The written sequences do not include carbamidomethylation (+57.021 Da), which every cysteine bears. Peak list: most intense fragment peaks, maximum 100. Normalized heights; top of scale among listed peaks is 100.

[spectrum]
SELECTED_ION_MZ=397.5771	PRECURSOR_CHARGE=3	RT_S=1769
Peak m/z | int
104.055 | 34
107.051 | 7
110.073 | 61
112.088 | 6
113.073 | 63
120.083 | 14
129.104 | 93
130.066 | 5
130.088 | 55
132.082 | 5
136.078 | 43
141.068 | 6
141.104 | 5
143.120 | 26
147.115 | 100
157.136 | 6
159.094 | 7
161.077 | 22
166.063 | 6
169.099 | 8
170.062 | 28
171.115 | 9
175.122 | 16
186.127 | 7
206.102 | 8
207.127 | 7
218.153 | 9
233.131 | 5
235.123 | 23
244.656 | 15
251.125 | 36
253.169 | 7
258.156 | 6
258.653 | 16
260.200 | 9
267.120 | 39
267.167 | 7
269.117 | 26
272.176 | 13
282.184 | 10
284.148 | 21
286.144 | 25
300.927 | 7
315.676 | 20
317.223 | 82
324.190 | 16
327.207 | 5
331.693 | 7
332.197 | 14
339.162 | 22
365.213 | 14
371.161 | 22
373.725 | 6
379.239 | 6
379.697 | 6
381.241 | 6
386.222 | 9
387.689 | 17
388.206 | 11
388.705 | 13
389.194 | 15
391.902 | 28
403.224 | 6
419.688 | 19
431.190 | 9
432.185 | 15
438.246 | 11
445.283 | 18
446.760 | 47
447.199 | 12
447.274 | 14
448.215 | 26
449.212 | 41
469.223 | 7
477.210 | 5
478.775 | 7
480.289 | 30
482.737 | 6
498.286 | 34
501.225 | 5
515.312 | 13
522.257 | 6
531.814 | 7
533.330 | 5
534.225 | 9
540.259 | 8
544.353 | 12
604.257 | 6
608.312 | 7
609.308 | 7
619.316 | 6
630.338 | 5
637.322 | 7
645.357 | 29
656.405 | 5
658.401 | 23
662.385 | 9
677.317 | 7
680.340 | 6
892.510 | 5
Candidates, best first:
  KGIPHNVLNAK (confidence 0.99)
Monoisotopic mass: 1189.6931 Da | Mass error: +13.7 ppm | Bond coverage: 9 of 10 | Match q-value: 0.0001 | Protein match: Protein translocase subunit SecA (secA, A0A2X0R1Y7) | Residues: 451-461 | Stretches of unproven order: P4-H5
Assignments:
| m/z | ion |
|---|---|
| 147.12 | y1+ |
| 218.15 | y2+ |
| 332.20 | y3+ |
| 445.28 | y4+ |
| 544.35 | y5+ |
| 658.40 | y6+ |
| 892.51 | y8+ |
| 446.76 | y8++ |
| 531.81 | y10++ |
| 186.13 | b2+ |
| 533.33 | b5+ |
| 267.17 | b5++ |
| 324.19 | b6++ |
| 373.73 | b7++ |
| 129.10 | y1-H2O+ |
| 130.09 | y1-NH3+ |
| 438.25 | y8-NH3++ |
| 169.10 | b2-NH3+ |
| 282.18 | b3-NH3+ |
| 141.10 | b3-H2O++ |
| 379.24 | b4-NH3+ |
| 515.31 | b5-H2O+ |
| 258.65 | b5-NH3++ |
| 315.68 | b6-NH3++ |
| 365.21 | b7-NH3++ |
| 478.78 | b9-NH3++ |
| 391.90 | p-NH3+++ |
| 327.21 | NVL internal |
| 110.07 | imm. H |

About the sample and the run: Conditions of this sample: material: bacterial cells; medium: meat simulation medium; time: exponential growth phase. Digest: trypsin. Setup: Q Exactive HF-X, HCD.